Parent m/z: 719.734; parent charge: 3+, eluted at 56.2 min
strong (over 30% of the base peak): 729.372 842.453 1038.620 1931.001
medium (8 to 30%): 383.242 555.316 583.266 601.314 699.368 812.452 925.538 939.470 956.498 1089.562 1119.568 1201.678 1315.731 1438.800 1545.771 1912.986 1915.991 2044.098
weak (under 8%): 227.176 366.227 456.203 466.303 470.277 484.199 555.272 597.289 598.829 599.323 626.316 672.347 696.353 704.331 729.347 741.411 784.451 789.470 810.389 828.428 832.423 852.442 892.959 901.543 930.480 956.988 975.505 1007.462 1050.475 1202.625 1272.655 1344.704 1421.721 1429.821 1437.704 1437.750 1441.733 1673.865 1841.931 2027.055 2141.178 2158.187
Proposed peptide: IVASVKPTEIYNLGAMSHVK
Posterior probability: 99%
PTMs: none
Formula: C97H161N25O28S
Cleavages seen: 10 of 19
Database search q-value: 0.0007
Observed mass: 2156.180 Da
Residues whose order the peaks leave open: V2-E9, H18-K20
Annotation: {"y(3)": 383.242, "y(4)": 470.277, "y(5)": 601.314, "y(6)": 672.347, "y(7)": 729.372, "y(8)": 842.453, "y(9)": 956.498, "y(10)": 1119.568, "y(19)": 2044.098, "b(9)": 925.538, "b(10)": 1038.620, "b(11)": 1201.678, "b(12)": 1315.731, "y(9)-NH3": 939.470, "y(19)-NH3": 2027.055}

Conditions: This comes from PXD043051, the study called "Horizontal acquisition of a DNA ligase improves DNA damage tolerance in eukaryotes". Taxon: Adineta vaga. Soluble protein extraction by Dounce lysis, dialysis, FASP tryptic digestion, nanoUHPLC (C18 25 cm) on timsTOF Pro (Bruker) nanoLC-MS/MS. Conditions of this sample: material: whole animal soluble protein extract. Digestion protease: trypsin. Source instrument: timsTOF Pro.